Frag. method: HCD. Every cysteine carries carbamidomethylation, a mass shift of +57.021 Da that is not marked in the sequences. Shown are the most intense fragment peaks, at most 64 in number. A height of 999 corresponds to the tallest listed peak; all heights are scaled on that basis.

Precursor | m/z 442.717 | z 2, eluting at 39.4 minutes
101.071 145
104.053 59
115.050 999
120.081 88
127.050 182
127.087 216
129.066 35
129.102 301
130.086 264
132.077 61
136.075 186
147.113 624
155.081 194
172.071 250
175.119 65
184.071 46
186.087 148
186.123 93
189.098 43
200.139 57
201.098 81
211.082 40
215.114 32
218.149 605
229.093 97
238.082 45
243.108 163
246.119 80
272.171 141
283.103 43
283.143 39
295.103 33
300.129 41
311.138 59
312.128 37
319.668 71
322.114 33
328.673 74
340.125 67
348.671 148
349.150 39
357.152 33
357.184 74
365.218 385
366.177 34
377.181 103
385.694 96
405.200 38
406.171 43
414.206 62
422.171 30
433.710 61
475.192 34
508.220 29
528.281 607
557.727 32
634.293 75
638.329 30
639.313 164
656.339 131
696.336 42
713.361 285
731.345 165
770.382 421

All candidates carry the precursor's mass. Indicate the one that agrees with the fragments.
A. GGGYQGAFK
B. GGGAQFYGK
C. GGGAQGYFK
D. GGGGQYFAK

Answer D: GGGGQYFAK.

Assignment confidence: confident
Peak annotations: {"b2": 115.050, "y1": 147.113, "y4": 528.281, "y2": 218.149, "y7": 770.382, "y3": 365.218, "y1-H2O": 129.102, "y6": 713.361, "y1-NH3": 130.086, "b3": 172.071, "immonium Y": 136.075, "y5-NH3": 639.313, "internal GGQ": 243.108, "internal GQ": 186.087, "y6-NH3²⁺": 348.671, "immonium Q": 101.071, "y5": 656.339, "y7-NH3²⁺": 377.181, "b4": 229.093, "y7²⁺": 385.694, "immonium F": 120.081, "a4": 201.098, "y5²⁺": 328.673, "y6²⁺": 357.184, "b5-NH3": 340.125, "y8²⁺": 414.206, "precursor-H2O²⁺": 433.710, "internal YF": 311.138, "y2-H2O": 200.139, "internal GGQY": 406.171, "y6-NH3": 696.336, "internal GGGQ": 300.129, "b4-H2O": 211.082, "internal GQY": 349.150, "internal YF-CO": 283.143, "b5": 357.152}